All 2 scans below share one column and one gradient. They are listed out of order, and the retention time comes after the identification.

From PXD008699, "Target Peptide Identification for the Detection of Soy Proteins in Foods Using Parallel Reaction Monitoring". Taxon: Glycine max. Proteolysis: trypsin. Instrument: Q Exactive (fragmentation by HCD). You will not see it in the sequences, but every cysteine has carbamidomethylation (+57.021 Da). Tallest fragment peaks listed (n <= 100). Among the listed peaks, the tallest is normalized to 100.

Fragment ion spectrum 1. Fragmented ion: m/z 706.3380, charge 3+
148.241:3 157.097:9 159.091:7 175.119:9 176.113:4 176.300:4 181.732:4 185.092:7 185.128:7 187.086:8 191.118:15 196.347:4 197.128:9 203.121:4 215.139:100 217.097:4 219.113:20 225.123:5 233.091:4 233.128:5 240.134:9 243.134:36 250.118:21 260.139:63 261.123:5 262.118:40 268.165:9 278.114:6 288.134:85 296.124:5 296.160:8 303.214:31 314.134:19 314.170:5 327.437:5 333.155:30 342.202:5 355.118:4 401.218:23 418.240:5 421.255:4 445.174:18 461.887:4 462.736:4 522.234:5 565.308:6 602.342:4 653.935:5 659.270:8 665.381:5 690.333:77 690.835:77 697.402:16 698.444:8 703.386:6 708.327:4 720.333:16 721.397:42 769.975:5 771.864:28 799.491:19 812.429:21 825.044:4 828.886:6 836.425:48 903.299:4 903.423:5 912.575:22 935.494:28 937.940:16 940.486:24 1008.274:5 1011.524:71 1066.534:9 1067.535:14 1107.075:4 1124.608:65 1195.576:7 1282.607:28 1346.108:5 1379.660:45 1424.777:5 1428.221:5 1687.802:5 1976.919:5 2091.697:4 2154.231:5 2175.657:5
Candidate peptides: {"ELAFNYPSEMVN(+0.98)GVFDRK": "99%"}
Labelled peaks:
- 303.214: y2
- 418.240: y3
- 565.308: y4
- 721.397: y6
- 836.425: y7
- 935.494: y8
- 1066.534: y9
- 1195.576: y10
- 1282.607: y11
- 1379.660: y12
- 690.333: y12²⁺
- 771.864: y13²⁺
- 828.886: y14²⁺
- 937.940: y16²⁺
- 243.134: b2
- 314.170: b3
- 401.218: y3-NH3
- 703.386: y6-H2O
- 225.123: b2-H2O
- 296.160: b3-H2O
- 720.333: b6-H2O
- 215.139: a2
- 296.124: internal-PSE-H2O
- 314.134: internal-PSE
- 333.155: internal-AFN
- 445.174: internal-PSEM
- 522.234: internal-FNYP
- 659.270: internal-PSEMVN(+0.98)
- 690.835: y12²⁺ M+1
RT: 48.6 min

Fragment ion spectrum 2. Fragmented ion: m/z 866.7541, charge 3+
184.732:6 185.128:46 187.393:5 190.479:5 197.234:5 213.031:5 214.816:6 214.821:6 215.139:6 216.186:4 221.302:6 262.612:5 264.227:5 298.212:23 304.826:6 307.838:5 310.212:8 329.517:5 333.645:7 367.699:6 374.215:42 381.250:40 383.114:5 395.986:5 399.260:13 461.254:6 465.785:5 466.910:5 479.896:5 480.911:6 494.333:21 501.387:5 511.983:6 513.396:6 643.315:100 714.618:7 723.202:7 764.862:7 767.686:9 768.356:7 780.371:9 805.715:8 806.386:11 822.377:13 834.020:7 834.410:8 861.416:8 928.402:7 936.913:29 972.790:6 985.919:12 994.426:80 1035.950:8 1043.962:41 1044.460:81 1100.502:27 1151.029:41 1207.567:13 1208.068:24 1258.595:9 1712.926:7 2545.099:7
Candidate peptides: {"AILTLVN(+0.98)NDDRDSYNLHPGDAQR": "98%"}
Labelled peaks:
- 374.215: y3
- 643.315: y6
- 780.371: y7
- 764.862: y13²⁺
- 822.377: y14²⁺
- 936.913: y16²⁺
- 994.426: y17²⁺
- 1043.962: y18²⁺
- 1100.502: y19²⁺
- 1151.029: y20²⁺
- 767.686: y20³⁺
- 1207.567: y21²⁺
- 185.128: b2
- 298.212: b3
- 399.260: b4
- 928.402: y16-NH3²⁺
- 985.919: y17-NH3²⁺
- 381.250: b4-H2O
- 494.333: b5-H2O
- 215.139: internal-LT
- 1044.460: y18²⁺ M+1
- 1208.068: y21²⁺ M+1
RT: 36.2 min